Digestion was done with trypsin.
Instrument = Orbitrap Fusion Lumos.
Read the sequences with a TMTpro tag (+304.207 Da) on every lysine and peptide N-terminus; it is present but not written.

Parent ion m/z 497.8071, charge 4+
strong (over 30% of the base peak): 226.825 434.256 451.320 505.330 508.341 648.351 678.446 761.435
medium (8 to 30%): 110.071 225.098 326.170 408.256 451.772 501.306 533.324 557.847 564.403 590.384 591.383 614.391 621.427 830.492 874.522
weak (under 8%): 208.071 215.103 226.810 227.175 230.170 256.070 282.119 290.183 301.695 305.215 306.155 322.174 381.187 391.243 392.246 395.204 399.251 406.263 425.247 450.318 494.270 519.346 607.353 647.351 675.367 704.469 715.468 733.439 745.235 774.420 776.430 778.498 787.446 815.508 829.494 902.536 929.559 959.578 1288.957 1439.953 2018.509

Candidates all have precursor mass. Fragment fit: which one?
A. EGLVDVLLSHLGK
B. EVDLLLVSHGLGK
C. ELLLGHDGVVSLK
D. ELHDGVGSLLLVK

The answer is B. b and y ions matched: 4 for A, 16 for B, 3 for C and 2 for D.

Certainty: 99%
Peak assignments:
  648.351 b3
  678.446 y4
  761.435 b4
  505.330 a2
  451.320 y1
  508.341 y2
  434.256 b1
  557.847 y8^2
  408.256 y5^2
  451.772 y6^2
  501.306 y7^2
  225.098 int. SH
  533.324 b2
  614.391 y9^2
  621.427 y3
  110.071 imm. H
  874.522 b5
  406.263 a1
  282.119 int. SHG
  305.215 whole tag
  733.439 a4
  902.536 y6
  227.175 int. LL
  815.508 y5
  381.187 int. VSHG
  395.204 int. SHGL
  215.103 int. VD
Apparently also in the isolation window: SLPIDVLK, 3+, precursor 498.32. Ions: y2 564.403, b4 715.468, y4 778.498, b5 830.492, b6 929.559